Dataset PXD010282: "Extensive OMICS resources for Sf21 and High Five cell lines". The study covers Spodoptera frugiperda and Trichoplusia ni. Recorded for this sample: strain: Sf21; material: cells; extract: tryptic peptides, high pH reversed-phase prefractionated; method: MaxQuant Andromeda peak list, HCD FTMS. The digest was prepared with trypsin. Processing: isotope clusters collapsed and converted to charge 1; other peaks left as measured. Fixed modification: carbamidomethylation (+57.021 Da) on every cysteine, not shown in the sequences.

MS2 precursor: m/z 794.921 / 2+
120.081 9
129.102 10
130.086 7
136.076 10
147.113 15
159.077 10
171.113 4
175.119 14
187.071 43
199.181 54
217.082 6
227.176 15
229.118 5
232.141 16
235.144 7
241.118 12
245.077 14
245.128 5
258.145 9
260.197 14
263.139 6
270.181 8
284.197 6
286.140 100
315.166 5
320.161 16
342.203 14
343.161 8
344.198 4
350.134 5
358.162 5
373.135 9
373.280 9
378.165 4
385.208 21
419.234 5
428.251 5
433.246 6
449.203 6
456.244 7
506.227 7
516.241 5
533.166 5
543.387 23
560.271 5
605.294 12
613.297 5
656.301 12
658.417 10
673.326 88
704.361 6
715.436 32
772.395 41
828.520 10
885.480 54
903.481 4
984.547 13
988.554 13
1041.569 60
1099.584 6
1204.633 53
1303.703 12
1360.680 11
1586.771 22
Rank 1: DAVVYGVLVPNTEGR (high, 99%)
PTMs: none; Explained intensity: 60%; Backbone bonds with an ion: 10 of 14; Precursor neutral mass: 1587.827 Da; Order taken from the database: D1-A2, P10-E13
Assigned peaks:
175.12	y1 +R
232.14	y2 +G
673.33	y6
772.40	y7 +V
885.48	y8 +L
984.55	y9 +V
1041.57	y10 +G
1204.63	y11 +Y
1303.70	y12 +V
187.07	b2 +DA
286.14	b3 +V
385.21	b4 +V
605.29	b6 +YG
704.36	b7 +V
656.30	y6-17
159.08	a2
258.15	a3
171.11	int(AV)
235.14	int(VY-28)
263.14	int(VY)
270.18	int(AVV)
320.16	int(VYG)
433.25	int(AVVY)
136.08	immonium Y